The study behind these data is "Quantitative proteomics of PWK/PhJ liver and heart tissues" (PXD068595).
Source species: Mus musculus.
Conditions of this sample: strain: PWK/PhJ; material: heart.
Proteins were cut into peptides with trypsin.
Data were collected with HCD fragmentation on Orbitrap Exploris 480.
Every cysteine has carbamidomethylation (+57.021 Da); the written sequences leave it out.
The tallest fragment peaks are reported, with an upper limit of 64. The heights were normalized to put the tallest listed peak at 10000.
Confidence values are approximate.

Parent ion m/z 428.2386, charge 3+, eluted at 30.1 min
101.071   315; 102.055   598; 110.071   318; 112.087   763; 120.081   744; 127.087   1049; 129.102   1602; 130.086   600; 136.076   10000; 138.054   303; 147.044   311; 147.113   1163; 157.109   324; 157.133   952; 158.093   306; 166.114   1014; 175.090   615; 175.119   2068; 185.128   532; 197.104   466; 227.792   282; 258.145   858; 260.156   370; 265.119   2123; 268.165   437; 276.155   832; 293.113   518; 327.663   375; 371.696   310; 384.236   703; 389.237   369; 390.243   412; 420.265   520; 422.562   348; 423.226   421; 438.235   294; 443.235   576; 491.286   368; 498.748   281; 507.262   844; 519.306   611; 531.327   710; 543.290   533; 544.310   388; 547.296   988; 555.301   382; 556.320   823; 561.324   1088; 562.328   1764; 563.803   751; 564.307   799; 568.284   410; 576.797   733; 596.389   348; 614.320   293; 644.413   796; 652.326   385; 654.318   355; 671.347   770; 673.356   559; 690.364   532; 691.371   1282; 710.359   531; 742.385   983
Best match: IRNYYLERR - 0.99
Precursor mass error: -0.2 ppm
Cleavages seen: 6 of 8
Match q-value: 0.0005
Protein: Titin (Ttn, A2ASS6)
Position in protein: 32645-32653
Fragment matches:
101.071   315 (?); 102.055   598 (imm(E)); 110.071   318 (?); 112.087   763 (imm(R-NH3)); 120.081   744 (?); 127.087   1049 (b2-NH3++); 129.102   1602 (?); 130.086   600 (?); 136.076   10000 (imm(Y)); 138.054   303 (?); 147.044   311 (?); 147.113   1163 (?); 157.109   324 (y1-H2O); 157.133   952 (?); 158.093   306 (y1-NH3); 166.114   1014 (y2++); 175.090   615 (?); 175.119   2068 (y1); 185.128   532 (?); 197.104   466 (?); 227.792   282 (?); 258.145   858 (?); 260.156   370 (?); 265.119   2123 (?); 268.165   437 (?); 276.155   832 (?); 293.113   518 (?); 327.663   375 (?); 371.696   310 (?); 384.236   703 (b3); 389.237   369 (?); 390.243   412 (?); 420.265   520 (?); 422.562   348 (prec-NH3+++); 423.226   421 (?); 438.235   294 (?); 443.235   576 (y3-NH3); 491.286   368 (?); 498.748   281 (y7-NH3++); 507.262   844 (y7++); 519.306   611 (a4); 531.327   710 (?); 543.290   533 (?); 544.310   388 (?); 547.296   988 (b4); 555.301   382 (?); 556.320   823 (y4-NH3); 561.324   1088 (?); 562.328   1764 (?); 563.803   751 (?); 564.307   799 (?); 568.284   410 (?); 576.797   733 (y8-NH3++); 596.389   348 (?); 614.320   293 (?); 644.413   796 (?); 652.326   385 (?); 654.318   355 (?); 671.347   770 (?); 673.356   559 (?); 690.364   532 (?); 691.371   1282 (?); 710.359   531 (b5); 742.385   983 (?)